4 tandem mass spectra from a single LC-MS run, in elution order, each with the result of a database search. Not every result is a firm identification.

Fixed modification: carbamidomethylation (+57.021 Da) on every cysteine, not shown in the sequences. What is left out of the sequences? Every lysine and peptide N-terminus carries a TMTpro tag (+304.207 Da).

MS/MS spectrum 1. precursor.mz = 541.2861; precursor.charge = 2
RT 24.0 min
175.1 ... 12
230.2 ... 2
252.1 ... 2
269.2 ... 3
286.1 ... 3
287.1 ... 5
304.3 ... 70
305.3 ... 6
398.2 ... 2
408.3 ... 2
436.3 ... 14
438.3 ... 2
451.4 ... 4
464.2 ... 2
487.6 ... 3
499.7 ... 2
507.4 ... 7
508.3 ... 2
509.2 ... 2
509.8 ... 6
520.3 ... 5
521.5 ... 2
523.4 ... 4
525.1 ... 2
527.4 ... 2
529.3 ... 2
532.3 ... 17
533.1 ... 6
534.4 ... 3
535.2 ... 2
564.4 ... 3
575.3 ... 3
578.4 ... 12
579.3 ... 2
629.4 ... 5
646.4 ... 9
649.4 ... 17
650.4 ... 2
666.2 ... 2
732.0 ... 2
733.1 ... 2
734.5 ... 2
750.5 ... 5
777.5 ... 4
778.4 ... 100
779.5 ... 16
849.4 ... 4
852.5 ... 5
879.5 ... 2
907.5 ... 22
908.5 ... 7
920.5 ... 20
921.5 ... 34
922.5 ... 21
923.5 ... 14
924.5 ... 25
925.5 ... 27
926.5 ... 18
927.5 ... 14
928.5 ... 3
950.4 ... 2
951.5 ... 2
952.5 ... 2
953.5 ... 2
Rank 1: MAAAEER
Assignment confidence: very likely
Next best: nothing close
Interpreted peaks: 175.1 y1, 286.1 y2-H2O, 287.1 y2-NH3, 304.3 y2, 408.3 a1, 436.3 b1, 507.4 b2, 508.3 b2 iso1, 532.3 prec-H2O^2, 575.3 y5, 578.4 b3, 579.3 b3 iso1, 629.4 y6-NH3, 646.4 y6, 649.4 b4, 650.4 b4 iso1, 750.5 a5, 778.4 b5, 779.5 b5 iso1, 907.5 b6, 908.5 b6 iso1

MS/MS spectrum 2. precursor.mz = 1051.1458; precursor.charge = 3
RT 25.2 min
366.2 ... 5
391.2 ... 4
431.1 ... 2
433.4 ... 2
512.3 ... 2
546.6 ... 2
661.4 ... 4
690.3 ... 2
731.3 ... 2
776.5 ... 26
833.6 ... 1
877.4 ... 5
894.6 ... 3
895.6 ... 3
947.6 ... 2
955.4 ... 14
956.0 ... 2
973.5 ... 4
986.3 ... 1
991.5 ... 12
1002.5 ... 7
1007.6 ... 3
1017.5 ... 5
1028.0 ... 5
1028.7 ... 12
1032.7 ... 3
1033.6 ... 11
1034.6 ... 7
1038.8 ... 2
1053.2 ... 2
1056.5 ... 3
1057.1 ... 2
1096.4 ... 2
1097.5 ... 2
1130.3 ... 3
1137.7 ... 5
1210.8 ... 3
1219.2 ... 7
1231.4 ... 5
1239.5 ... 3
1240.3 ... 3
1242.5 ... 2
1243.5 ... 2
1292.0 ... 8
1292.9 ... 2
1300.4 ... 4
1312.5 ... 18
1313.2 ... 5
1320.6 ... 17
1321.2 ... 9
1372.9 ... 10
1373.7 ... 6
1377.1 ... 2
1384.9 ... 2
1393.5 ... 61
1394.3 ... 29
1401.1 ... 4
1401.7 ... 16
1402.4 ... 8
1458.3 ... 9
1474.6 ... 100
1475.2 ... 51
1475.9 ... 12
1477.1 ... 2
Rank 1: unassigned

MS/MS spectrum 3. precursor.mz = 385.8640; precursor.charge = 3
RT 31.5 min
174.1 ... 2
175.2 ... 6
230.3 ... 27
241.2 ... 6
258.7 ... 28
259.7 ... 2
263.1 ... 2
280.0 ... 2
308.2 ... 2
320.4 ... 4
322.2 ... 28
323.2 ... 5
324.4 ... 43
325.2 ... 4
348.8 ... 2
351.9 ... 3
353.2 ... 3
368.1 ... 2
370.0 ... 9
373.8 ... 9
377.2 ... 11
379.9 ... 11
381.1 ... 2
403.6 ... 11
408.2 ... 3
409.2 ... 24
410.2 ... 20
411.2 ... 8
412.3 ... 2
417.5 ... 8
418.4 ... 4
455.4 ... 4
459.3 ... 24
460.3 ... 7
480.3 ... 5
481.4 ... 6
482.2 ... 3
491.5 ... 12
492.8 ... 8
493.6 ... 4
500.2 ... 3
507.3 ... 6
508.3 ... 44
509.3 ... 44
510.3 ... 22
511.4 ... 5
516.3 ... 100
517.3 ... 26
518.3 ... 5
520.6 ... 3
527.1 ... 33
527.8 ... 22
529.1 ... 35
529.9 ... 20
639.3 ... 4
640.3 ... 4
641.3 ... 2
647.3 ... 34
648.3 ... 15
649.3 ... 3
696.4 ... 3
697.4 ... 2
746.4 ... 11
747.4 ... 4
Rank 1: unidentified

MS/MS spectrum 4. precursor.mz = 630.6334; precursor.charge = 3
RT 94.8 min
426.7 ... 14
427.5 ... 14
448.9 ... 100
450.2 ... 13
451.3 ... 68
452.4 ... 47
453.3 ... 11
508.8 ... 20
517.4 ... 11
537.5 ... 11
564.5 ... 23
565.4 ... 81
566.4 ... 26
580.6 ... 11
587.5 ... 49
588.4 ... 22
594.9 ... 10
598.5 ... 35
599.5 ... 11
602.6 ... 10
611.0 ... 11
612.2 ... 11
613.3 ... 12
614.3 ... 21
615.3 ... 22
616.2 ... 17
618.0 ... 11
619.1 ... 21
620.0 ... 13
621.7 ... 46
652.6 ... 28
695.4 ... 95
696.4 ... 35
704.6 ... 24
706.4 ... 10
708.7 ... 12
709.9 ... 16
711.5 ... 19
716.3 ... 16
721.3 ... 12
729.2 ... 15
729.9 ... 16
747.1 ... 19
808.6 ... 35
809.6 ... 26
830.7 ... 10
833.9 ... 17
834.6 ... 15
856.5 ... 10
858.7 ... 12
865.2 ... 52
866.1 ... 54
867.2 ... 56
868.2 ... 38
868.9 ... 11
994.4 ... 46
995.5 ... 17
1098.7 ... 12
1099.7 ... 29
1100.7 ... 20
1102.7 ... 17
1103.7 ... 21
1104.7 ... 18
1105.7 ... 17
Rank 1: no reliable match

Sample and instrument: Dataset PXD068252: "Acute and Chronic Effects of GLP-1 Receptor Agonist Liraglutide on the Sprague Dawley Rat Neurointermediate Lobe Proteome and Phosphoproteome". The origin of the sample is Rattus norvegicus. The sample: material: neurointermediate lobe of pituitary; strain: Sprague Dawley; fraction: 10. Digestion was done with trypsin. Mass spectrometer Orbitrap Fusion Lumos, fragmentation CID. The fragment scans are low resolution (about ±0.5 m/z).